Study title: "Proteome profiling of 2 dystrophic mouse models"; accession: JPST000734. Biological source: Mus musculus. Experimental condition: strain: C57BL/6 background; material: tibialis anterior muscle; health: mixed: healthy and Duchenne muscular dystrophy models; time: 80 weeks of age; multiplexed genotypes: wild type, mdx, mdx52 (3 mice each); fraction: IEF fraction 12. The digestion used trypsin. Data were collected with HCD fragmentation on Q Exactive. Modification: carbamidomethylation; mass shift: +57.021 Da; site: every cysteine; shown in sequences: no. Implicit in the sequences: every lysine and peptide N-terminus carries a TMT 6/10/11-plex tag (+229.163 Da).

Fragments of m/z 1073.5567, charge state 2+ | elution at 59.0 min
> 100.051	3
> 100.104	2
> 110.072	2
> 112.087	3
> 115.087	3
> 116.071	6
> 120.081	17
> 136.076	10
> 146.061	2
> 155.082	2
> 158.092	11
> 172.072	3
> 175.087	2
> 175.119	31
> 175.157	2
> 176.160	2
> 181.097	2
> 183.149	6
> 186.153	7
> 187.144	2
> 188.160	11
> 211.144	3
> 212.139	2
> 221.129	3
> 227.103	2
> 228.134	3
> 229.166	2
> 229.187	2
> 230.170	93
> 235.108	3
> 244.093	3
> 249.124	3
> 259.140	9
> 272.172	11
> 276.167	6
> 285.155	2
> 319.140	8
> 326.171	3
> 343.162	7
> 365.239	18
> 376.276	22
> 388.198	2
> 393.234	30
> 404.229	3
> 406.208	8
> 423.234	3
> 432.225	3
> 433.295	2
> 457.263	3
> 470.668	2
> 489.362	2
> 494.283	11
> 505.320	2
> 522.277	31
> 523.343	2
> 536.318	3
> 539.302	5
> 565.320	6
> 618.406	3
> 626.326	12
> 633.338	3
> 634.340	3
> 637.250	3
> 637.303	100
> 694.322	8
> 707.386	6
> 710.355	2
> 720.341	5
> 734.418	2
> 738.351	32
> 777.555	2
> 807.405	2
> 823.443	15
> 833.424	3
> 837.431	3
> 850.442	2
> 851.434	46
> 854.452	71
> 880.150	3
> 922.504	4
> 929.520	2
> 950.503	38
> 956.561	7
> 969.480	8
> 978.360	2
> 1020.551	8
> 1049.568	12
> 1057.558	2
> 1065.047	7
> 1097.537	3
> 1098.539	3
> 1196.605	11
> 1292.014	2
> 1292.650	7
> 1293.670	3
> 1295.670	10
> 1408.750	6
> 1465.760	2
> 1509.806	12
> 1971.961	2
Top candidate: YEDTLVVQDFGNIFTR (very strong, 99%)
Bonds covered: 14 of 15
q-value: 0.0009
From protein: Lysosomal protective protein (Ctsa, P16675)
Order taken from the database: G11-N12
Assigned peaks:
m/z 112.09: imm R-NH3
m/z 120.08: imm F
m/z 136.08: imm Y
m/z 158.09: y1-NH3
m/z 172.07: GN internal
m/z 175.12: y1
m/z 221.13: FT-CO internal
m/z 228.13: VQ internal
m/z 230.17: whole tag
m/z 244.09: QD internal
m/z 249.12: FT internal
m/z 259.14: y2-NH3
m/z 276.17: y2
m/z 285.16: GNI internal
m/z 319.14: FGN internal
m/z 343.16: VQD internal
m/z 365.24: a1
m/z 393.23: b1
m/z 406.21: y3-NH3
m/z 423.23: y3
m/z 432.23: FGNI internal
m/z 494.28: a2
m/z 522.28: b2
m/z 536.32: y4
m/z 633.34: y5-NH3
m/z 637.30: b3
m/z 707.39: y6
m/z 710.36: a4
m/z 720.34: b4-H2O
m/z 738.35: b4
m/z 823.44: a5
m/z 833.42: b5-H2O
m/z 837.43: y7-NH3
m/z 851.43: b5
m/z 854.45: y7
m/z 922.50: a6
m/z 950.50: b6
m/z 969.48: y8
m/z 1049.57: b7
m/z 1065.05: precursor-NH3²⁺
m/z 1097.54: y9
m/z 1098.54: y9 13C
m/z 1196.61: y10
m/z 1292.65: b9
m/z 1295.67: y11
m/z 1408.75: y12
m/z 1509.81: y13